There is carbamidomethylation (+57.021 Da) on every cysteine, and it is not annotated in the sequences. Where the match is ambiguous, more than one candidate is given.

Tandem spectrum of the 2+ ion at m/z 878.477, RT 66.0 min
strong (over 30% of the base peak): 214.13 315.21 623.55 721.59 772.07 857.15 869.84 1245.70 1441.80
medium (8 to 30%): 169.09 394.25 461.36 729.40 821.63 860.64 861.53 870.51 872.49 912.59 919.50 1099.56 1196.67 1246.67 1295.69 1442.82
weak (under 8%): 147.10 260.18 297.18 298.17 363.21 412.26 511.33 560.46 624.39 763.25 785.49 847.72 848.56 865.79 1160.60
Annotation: 147.10 is y1, 214.13 is b2, 260.18 is y2, 297.18 is b3-H2O, 298.17 is b3-NH3, 315.21 is b3, 394.25 is b4-H2O, 412.26 is b4, 461.36 is y4, 511.33 is b5, 560.46 is y5, 623.55 is y11^2, 721.59 is y13^2, 772.07 is y14^2, 821.63 is y15^2, 869.84 is prec-H2O^2, 919.50 is y8, 1196.67 is b11, 1245.70 is y11, 1246.67 is y11 M+1, 1295.69 is b12, 1441.80 is y13, 1442.82 is y13 M+1
Peptide candidates:
- [Carbamyl]-AVTPVPTKTEEVSNLK - 90%
Mods: carbamylation on the N-terminus; Chemical formula: C76H130N20O27; Monoisotopic mass: 1754.9414 Da; Share of listed intensity explained: 70%; Bond coverage: 10 of 15; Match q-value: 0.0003; From protein: La-related protein 1 (LARP1, Q6PKG0); Species: Homo sapiens; Measured neutral mass: 1754.939 Da; Order taken from the database: P6-K8, T9-E11, S13-N14

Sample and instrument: The sample was obtained from Homo sapiens. Digestion: trypsin. Peptides were fragmented with HCD and the spectra were recorded on Orbitrap Fusion Lumos. Low-resolution MS/MS; allow 0.5 m/z on fragment masses.